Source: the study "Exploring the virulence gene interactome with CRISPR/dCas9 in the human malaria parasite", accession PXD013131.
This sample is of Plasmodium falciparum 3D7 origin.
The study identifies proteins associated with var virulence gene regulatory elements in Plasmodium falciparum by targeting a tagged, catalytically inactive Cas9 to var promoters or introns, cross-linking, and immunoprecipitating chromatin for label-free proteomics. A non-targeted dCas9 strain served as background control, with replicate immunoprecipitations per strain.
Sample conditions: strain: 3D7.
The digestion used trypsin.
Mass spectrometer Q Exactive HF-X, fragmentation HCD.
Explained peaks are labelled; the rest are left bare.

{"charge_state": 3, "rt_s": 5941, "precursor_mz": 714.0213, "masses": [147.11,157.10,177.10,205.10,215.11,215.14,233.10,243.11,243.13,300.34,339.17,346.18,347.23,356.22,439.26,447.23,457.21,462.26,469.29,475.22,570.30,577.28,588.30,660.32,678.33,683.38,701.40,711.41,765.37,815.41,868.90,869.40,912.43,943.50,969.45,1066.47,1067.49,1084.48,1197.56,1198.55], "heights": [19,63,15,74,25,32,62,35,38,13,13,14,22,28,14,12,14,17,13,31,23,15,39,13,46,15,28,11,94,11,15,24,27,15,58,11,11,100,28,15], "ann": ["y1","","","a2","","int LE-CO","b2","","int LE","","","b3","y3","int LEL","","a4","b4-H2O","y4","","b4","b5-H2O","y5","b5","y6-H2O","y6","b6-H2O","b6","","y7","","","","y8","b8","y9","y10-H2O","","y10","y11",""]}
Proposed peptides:
- TMLELLNQLDGFSTDDTVK (99%)
PTMs: none
Elemental formula: C92H150N22O34S
Monoisotopic mass: 2139.0406 Da
Mass error: +0.7 ppm
Explained intensity: 76%
Cleavages seen: 15 of 18
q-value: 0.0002
Organism: Plasmodium falciparum
Neutral mass: 2139.042 Da
Stretches of unproven order: T1-M2, N7-Q8, T17-V18